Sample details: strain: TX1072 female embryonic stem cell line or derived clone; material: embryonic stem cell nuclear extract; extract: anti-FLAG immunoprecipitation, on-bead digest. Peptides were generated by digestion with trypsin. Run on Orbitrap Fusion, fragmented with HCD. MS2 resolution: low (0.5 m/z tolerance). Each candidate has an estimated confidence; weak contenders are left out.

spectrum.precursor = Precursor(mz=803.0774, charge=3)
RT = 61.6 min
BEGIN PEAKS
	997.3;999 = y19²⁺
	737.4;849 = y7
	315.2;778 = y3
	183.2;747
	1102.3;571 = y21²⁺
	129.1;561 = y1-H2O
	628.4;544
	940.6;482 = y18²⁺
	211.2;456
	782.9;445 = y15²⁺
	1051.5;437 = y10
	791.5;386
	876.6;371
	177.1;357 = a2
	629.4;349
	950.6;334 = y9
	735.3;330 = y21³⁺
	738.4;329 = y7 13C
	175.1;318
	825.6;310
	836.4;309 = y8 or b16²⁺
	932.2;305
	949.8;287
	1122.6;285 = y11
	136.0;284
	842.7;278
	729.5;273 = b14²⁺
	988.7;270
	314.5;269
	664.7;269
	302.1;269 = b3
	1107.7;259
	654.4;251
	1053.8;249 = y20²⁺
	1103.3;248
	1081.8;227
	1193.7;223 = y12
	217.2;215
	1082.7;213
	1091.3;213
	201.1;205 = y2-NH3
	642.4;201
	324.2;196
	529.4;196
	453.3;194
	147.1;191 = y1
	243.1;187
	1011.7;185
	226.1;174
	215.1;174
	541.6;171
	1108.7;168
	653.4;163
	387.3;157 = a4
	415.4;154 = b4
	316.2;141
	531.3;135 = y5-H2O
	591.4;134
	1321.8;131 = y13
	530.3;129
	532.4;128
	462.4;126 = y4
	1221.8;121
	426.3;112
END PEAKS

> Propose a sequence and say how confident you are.
1) GFPILEADDKQAATNVSTSFPAK, firm

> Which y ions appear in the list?
y1, y3, y4, y7, y9, y10, y11, y12, y13, y15, y18, y19, y20 and y21.

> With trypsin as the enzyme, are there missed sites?
1 left uncut: after K10.